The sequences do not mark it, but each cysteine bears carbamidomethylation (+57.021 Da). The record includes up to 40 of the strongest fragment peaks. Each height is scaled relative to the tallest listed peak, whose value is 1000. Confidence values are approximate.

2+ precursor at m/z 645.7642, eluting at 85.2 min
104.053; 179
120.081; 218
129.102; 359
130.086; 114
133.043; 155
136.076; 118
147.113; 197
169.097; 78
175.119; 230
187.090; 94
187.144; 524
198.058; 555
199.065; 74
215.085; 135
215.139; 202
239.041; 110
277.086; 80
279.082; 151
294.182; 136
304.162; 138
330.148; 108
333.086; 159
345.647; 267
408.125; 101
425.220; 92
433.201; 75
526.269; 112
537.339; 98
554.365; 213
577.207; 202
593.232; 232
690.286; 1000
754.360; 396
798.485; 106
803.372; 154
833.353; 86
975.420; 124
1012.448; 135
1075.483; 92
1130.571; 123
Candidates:
1. M[Oxidation]MEEPMTMFK (65%)
2. MM[Oxidation]EEPMTMFK (35%)
Source protein: Uncharacterized protein (DPMN_097920, A0A9D4LBC7)
Residues: 54-63
Neutral mass: 1289.514 Da
Peak annotations, assuming the first:
* 104.05 = imm. M
* 120.08 = imm. F
* 129.10 = y1-H2O
* 130.09 = y1-NH3
* 147.11 = y1
* 215.09 = b2-CH4SO
* 279.08 = b2
* 294.18 = y2
* 330.15 = PMT internal
* 408.13 = b3
* 425.22 = y3
* 433.20 = y7-H2O++
* 526.27 = y4
* 754.36 = y6
* 1012.45 = y8
Probably co-isolated: KLIQAPFCGDIPCEER, charge 3, m/z 644.98; its peaks: y1 175.12, y2 304.16, b5 554.37, y4 593.23, y5 690.29, b7 798.49, y6 803.37, y8 975.42, b10 1130.57

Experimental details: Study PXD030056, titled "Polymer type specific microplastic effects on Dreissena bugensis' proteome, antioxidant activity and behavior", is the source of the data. Sample source (organism): Dreissena rostriformis bugensis. Sample details: material: digestive gland. Protease: trypsin. Note that the instrument was Q Exactive HF-X.